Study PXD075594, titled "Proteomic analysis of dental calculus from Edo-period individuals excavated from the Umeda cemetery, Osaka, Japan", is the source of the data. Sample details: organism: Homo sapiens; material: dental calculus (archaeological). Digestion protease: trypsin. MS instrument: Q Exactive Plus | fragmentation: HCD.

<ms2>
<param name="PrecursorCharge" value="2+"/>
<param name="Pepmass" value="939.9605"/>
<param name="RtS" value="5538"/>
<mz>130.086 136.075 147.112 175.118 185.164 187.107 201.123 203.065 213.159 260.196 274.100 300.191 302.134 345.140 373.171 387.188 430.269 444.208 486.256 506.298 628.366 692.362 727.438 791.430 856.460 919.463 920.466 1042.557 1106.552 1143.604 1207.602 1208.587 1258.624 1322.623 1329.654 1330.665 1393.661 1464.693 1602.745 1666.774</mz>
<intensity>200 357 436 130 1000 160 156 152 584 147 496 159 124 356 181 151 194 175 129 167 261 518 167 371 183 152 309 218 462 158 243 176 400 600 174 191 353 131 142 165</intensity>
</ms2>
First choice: IVSN[+0.9840]AADTWEVGEM[+15.9949]VIK
Chance of being right: 0.98
Molecular formula: C82H131N19O29S
Calculated monoisotopic mass: 1877.9081 Da
Error: -0.9 ppm
Intensity explained: 80%
Cleavages seen: 13 of 16
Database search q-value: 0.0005
Annotation:
- y1-NH3, 130.086
- y1, 147.112
- a2, 185.164
- internal VS, 187.107
- internal SN[+0.9840], 203.065
- b2, 213.159
- y2, 260.196
- internal SN[+0.9840]A, 274.100
- b3, 300.191
- internal VSN[+0.9840], 302.134
- internal SN[+0.9840]AA, 345.140
- internal VSN[+0.9840]A, 373.171
- b5, 486.256
- y4, 506.298
- y6-CH4SO, 628.366
- y6, 692.362
- y7, 791.430
- y8, 920.466
- y9-CH4SO, 1042.557
- y9, 1106.552
- y10-CH4SO, 1143.604
- y10, 1207.602
- y11-CH4SO, 1258.624
- y11, 1322.623
- y12-CH4SO, 1329.654
- y12-CH4SO isotope, 1330.665
- y12, 1393.661
- y13, 1464.693